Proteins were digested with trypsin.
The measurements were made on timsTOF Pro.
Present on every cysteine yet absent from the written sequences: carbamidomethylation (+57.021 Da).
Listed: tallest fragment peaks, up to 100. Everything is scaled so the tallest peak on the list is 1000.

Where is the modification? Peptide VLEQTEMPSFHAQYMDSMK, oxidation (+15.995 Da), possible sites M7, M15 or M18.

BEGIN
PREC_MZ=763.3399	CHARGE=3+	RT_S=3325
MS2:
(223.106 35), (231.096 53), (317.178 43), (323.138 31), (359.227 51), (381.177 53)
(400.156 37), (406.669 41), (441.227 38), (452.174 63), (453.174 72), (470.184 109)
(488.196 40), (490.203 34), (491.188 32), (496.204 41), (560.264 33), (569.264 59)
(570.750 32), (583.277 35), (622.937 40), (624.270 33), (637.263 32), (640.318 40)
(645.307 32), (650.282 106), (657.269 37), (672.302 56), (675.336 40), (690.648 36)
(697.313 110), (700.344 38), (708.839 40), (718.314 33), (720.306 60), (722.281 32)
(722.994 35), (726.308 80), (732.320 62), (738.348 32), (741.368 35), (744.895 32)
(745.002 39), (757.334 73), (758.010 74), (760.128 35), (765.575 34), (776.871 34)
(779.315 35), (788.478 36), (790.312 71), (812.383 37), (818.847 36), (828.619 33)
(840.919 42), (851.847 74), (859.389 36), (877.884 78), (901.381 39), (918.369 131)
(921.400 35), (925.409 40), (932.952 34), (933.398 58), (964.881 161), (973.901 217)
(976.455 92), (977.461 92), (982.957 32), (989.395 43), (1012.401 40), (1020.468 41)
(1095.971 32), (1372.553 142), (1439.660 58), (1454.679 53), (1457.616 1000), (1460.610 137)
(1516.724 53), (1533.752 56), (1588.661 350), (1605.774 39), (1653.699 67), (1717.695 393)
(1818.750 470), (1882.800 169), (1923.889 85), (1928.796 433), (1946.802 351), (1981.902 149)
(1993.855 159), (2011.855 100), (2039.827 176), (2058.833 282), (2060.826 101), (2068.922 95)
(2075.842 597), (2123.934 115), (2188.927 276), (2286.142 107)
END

y3 at 381.177 and y4 at 496.204 will fit M18 but will not fit M15. A modification at M18 accounts for y6 at 790.312, y7 at 918.369 and y12 at 1457.616, whereas one at M7 does not. Site: M18. Peptide: VLEQTEMPSFHAQYMDSM[Oxidation]K.

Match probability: 98%
Fragment matches:
381.177 → y3
496.204 → y4
790.312 → y6
918.369 → y7
989.395 → y8
637.263 → y10^2+
1457.616 → y12
1588.661 → y13
1717.695 → y14
1818.750 → y15
1946.802 → y16
973.901 → y16^2+
2075.842 → y17
2188.927 → y18
700.344 → b6
317.178 → y3-64
726.308 → y6-64
925.409 → y8-64
720.306 → y12-18^2+
1653.699 → y14-64
1882.800 → y16-64
1928.796 → y16-18
2011.855 → y17-64
2058.833 → y17-17
757.334 → parent-18^3+
231.096 → int. TE
488.196 → int. EQTE